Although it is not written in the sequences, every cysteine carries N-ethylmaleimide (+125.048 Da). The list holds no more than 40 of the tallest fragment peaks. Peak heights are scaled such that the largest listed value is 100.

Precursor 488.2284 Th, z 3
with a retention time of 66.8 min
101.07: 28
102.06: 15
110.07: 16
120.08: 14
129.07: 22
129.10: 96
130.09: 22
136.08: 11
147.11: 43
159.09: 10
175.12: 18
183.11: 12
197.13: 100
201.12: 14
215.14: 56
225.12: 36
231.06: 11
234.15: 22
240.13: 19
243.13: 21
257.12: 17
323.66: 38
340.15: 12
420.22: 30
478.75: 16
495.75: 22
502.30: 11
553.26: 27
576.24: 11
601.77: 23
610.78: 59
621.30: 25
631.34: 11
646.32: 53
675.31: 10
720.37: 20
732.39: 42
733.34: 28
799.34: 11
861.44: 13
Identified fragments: y1 (147.11) | y2 (234.15) | y3 (420.22) | y5 (646.32) | y5++ (323.66) | y8++ (495.75) | y9++ (553.26) | y10++ (610.78) | b2 (243.13) | y1-H2O (129.10) | y1-NH3 (130.09) | y10-H2O++ (601.77) | b2-H2O (225.12) | b3-H2O (340.15) | b7-H2O (799.34) | a1 (102.06) | a2 (215.14) | internal DD (231.06) | imm W (159.09)
First choice: ELDDEKSPEWSK
Probability: 99%
Modified residues: none | Molecular formula: C63H95N15O25 | Matched intensity: 57% | Cleavages seen: 7 of 11 | Protein match: Protein mini spindles (msps, Q9VEZ3) | Location: 37-48 | Taxon: Drosophila melanogaster

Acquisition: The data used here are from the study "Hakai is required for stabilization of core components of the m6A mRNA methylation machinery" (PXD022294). Material from Drosophila melanogaster was analysed. Experimental condition: strain: S2R+; material: cells; genotype: control knockdown (lacZ dsRNA). The sample was digested using trypsin. Acquisition: HCD on Q Exactive Plus.